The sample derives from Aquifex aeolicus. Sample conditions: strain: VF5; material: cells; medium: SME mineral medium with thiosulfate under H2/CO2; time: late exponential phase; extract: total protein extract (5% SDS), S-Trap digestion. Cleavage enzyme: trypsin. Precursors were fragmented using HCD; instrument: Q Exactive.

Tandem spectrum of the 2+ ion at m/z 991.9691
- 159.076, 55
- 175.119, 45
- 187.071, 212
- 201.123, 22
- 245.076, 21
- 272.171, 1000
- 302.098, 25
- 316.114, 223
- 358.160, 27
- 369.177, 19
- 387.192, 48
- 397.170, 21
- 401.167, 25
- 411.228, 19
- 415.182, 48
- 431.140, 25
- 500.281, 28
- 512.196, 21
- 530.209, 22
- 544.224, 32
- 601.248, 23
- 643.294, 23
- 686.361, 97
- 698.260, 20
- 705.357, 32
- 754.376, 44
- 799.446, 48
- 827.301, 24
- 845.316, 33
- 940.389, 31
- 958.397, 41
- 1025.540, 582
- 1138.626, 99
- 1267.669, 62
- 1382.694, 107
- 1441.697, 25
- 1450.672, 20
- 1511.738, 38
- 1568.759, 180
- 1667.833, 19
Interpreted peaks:
mz,ion
175.12,y1 +R
272.17,y2 +P
500.28,y4 +LD
686.36,y5 +W
799.45,y6 +L
1025.54,y8 +PE
1138.63,y9 +L
1267.67,y10 +E
1382.69,y11 +D
1511.74,y12 +E
1568.76,y13 +G
1667.83,y14 +V
187.07,b2 +GE
316.11,b3 +E
415.18,b4 +V
601.25,b6 +GE
845.32,b8 +DE
958.40,b9 +L
397.17,b4-H2O
698.26,b7-H2O
827.30,b8-H2O
940.39,b9-H2O
159.08,a2
245.08,int. ED
302.10,int. GED
358.16,int. EEV
401.17,int. VGED
431.14,int. GEDE
754.38,int. PELWLD
First choice: GEEVGEDELPELWLDPR
How sure: secure, 99%
Mods: none; Molecular formula: C87H131N21O32; Calculated mass: 1981.9269 Da; Precursor error: -1.6 ppm; Bond coverage: 13 of 16; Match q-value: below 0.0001